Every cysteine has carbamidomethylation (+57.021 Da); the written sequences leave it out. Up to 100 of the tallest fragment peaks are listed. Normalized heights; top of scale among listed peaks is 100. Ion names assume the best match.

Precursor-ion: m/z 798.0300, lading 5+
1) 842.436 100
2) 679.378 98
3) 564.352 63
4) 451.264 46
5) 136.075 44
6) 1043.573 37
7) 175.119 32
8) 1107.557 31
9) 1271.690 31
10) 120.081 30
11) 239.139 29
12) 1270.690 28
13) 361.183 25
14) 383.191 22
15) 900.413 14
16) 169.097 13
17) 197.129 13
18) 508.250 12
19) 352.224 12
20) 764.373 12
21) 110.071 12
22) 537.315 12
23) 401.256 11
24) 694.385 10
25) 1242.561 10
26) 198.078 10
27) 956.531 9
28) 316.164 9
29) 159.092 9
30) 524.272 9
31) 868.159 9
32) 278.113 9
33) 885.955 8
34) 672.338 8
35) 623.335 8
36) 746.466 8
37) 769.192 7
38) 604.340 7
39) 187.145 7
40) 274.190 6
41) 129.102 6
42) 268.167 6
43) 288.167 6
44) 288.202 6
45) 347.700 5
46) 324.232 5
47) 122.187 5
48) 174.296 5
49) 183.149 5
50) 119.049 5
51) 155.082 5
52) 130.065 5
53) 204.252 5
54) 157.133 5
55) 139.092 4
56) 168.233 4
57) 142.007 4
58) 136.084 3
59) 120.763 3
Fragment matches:
| m/z | ion |
|---|---|
| 110.071 | immonium H |
| 120.081 | immonium F |
| 136.075 | immonium Y |
| 159.092 | immonium W |
| 169.097 | internal AP |
| 175.119 | y1 |
| 288.202 | y2 |
| 316.164 | internal PAF |
| 347.700 | b6^2+ |
| 451.264 | y3 |
| 564.352 | y4 |
| 679.378 | y5 |
| 842.436 | y6 |
| 1270.690 | y10 |
| 1271.690 | y10 isotope |
Interpretation: RPNVNLTSNHLLYHYWIAVSHKAPAFLYDIYLR via the M+1 peak
Confidence: 85%
Alternative assignments: none
Formula: C189H278N50O46
Calculated monoisotopic mass: 3984.0951 Da
Explained intensity: 54%
Cleavages seen: 8 of 32
Protein match: Fatty acyl-CoA reductase 1 (FAR1, Q8WVX9)
Protein positions: 337-369
Residues the ladder does not order: R1-L6, T7-A23, P24-L27

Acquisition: Organism of origin: Homo sapiens. Protease: trypsin. MS/MS fragmentation: HCD.